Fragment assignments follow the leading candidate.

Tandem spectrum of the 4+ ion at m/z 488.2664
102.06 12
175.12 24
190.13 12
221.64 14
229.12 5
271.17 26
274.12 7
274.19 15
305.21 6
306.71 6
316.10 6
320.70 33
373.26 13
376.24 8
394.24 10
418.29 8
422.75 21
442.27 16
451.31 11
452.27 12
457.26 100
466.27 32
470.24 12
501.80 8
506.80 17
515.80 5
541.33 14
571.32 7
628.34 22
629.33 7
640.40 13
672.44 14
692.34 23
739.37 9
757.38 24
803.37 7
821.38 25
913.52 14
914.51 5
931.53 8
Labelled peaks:
ion	m/z
Imm-E	102.06
y(1)	175.12
b(1) 2+	221.64
int VE	229.12
b(2) 2+	271.17
y(2)	274.19
intact tag	305.21
b(3) 2+	320.70
y(3)	373.26
b(4) 2+	394.24
b(5) 2+	422.75
b(1)	442.27
b(6)-H2O 2+	457.26
b(6) 2+	466.27
b(7)-H2O 2+	506.80
b(7) 2+	515.80
b(2)	541.33
y(5)-CH4SO	571.32
y(6)-CH4SO	628.34
b(3)	640.40
y(6)	692.34
y(7)-CH4SO	757.38
y(7)-H2O	803.37
y(7)	821.38
b(6)-H2O	913.52
b(6)	931.53
Sequence: [+304.2054]-HVVFGSVVEGM[+15.9949]DVVR (prob. 99%)
Chemical formula: C79[13C]7H140N23[15N]O25S | Monoisotopic mass: 1949.0347 Da | Precursor error: +0.9 ppm | Bond coverage: 12 of 14 | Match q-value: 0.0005 | Source protein: Peptidyl-prolyl cis-trans isomerase (PHATRDRAFT_43152, B7FQT3) | Location: 126-140 | Protein's organism: Phaeodactylum tricornutum

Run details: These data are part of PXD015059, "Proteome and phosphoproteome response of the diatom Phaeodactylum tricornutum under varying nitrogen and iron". Species of origin: Phaeodactylum tricornutum. The protease used was trypsin. Which instrument? LTQ Orbitrap Velos.